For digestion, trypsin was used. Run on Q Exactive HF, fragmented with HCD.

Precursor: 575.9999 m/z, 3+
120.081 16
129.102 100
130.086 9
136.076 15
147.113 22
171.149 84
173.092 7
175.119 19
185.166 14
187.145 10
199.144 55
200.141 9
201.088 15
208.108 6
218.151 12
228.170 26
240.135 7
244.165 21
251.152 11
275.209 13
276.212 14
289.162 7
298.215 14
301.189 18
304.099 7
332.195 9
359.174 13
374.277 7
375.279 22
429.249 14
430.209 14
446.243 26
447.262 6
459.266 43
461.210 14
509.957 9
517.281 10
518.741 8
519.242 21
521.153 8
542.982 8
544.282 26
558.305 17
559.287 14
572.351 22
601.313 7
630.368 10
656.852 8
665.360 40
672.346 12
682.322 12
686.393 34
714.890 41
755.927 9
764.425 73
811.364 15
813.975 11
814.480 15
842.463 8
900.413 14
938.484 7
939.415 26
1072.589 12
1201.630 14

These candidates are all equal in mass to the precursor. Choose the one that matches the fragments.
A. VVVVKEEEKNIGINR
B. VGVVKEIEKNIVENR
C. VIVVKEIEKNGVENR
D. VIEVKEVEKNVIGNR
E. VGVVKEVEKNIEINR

A (VVVVKEEEKNIGINR). Matched b and y ions per candidate: 15 for A, 6 for B, 4 for C, 4 for D and 4 for E.

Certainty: confident, 99%
Peaks accounted for: 171.149 a2+ | 175.119 y1+ | 199.144 b2+ | 228.170 int. VK | 289.162 y2+ | 298.215 b3+ | 459.266 y4+ | 509.957 y13+++ | 572.351 y5+ | 601.313 y10++ | 656.852 y11-NH3++ | 665.360 y11++ | 686.393 y6+ | 714.890 y12++ | 755.927 y13-NH3++ | 764.425 y13++ | 813.975 y14++ | 814.480 y7+ | 1072.589 y9+ | 1201.630 y10+